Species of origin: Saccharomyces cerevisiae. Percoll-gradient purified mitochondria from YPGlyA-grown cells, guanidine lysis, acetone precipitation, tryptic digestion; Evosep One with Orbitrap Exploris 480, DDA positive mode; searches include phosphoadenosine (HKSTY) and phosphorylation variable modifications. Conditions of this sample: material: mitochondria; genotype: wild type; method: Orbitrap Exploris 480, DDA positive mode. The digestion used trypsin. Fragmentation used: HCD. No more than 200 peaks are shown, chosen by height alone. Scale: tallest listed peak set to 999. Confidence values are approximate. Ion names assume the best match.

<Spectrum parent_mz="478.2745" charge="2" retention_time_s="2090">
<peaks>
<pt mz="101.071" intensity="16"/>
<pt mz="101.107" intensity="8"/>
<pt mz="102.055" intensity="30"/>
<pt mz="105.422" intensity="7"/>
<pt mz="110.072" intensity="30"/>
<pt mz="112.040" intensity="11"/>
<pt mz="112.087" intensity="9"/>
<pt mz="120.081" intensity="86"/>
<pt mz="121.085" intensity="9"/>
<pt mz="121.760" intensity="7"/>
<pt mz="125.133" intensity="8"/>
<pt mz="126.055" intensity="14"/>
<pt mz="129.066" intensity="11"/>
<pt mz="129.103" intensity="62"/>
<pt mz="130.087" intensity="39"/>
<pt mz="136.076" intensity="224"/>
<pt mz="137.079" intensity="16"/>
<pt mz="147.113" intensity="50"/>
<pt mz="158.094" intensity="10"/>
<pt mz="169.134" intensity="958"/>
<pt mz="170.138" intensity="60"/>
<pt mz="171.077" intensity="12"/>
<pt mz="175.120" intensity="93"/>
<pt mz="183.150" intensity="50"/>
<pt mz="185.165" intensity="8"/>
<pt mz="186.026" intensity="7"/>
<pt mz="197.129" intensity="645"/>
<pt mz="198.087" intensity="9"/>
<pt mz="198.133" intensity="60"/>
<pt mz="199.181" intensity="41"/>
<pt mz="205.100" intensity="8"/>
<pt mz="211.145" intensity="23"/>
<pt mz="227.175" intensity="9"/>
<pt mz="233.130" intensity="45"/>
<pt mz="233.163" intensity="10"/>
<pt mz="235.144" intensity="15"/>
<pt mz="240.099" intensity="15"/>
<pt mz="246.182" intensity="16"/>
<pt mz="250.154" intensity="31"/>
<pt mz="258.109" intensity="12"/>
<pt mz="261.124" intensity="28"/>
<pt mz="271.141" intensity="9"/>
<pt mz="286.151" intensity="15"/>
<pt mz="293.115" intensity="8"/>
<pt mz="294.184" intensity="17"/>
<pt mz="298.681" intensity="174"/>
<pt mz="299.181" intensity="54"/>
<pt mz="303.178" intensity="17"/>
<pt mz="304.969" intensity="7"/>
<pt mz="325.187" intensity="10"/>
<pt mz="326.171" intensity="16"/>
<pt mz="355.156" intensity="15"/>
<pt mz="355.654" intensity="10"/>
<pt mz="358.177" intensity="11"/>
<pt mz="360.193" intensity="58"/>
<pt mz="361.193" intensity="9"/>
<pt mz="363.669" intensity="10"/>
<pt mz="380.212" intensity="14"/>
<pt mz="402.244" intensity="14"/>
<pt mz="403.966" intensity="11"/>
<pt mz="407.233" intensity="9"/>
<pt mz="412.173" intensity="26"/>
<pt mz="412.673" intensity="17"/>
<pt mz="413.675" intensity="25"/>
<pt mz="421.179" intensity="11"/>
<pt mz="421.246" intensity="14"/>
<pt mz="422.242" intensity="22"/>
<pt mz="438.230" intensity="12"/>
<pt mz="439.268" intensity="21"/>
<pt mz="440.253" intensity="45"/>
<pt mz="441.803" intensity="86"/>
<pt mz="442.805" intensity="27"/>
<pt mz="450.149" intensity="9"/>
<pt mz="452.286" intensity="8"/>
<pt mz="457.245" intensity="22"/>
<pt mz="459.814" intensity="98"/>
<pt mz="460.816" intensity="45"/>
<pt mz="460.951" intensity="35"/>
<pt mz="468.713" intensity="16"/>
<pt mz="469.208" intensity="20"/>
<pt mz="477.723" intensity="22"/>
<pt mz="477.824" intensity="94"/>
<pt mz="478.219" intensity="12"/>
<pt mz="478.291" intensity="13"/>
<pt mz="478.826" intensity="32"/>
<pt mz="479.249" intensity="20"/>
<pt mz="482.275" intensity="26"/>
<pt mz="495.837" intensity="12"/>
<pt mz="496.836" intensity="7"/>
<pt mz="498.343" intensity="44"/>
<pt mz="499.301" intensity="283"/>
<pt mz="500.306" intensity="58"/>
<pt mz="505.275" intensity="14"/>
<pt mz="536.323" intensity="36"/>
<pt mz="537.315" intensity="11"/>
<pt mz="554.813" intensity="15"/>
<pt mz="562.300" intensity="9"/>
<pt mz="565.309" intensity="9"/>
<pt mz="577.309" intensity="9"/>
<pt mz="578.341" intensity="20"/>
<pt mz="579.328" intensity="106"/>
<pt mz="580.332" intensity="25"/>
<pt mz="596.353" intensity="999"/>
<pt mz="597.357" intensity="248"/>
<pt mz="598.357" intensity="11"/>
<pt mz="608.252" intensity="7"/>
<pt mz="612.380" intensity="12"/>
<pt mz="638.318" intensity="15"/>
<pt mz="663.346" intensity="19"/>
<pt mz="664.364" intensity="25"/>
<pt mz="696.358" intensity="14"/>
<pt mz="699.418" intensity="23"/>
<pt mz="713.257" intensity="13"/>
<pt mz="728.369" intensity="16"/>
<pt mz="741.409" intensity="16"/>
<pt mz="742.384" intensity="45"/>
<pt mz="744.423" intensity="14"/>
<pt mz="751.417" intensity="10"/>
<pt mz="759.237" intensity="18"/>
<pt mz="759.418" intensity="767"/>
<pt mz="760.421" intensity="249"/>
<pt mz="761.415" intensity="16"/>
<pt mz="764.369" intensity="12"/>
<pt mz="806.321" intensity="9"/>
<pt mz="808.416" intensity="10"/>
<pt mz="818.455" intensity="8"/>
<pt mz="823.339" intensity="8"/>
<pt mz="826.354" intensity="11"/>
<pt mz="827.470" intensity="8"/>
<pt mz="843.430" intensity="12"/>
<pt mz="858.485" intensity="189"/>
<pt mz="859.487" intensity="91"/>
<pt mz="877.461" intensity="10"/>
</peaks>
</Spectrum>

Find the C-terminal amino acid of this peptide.
R, that is, arginine.

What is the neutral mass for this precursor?
954.534 Da. Working: subtract the proton mass 1.00728 from the m/z, then multiply by 2.

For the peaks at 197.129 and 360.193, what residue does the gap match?
Measured gap 163.064 versus residue mass 163.063: a match to tyrosine (Y).

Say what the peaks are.
596.353 [y5+] | 169.134 [a2+] | 759.418 [y6+] | 197.129 [b2+] | 499.301 [y4+] | 760.421 [y6+ M+1] | 597.357 [y5+ M+1] | 136.076 [Y immonium] | 858.485 [y7+] | 298.681 [y5++] | 579.328 [y5-NH3+] | 175.120 [y1+] | 859.487 [y7+ M+1] | 198.133 [b2+ M+1] | 170.138 [a2+ M+1] | 500.306 [y4+ M+1] | 360.193 [b3+] | 299.181 [y5++ M+1] | 233.130 [int YP-CO] | 742.384 [y6-NH3+] | 250.154 [y4++] | 261.124 [int YP] | 482.275 [y4-NH3+] | 580.332 [y5-NH3+ M+1] | 457.245 [b4+] | 422.242 [int PPVQ] | 303.178 [y2+] | 294.184 [int PPV] | 101.071 [Q immonium] | 137.079 [Y immonium M+1] | 286.151 [y2-NH3+] | 402.244 [y3+] | 380.212 [y6++] | 358.177 [int YPP] | 598.357 [y5+ M+2] | 325.187 [int PVQ] | 158.094 [y1-NH3+] | 112.087 [R-NH3 immonium] | 361.193 [b3+ M+1]

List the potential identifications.
  PVYPPVQR (near certain, 99%)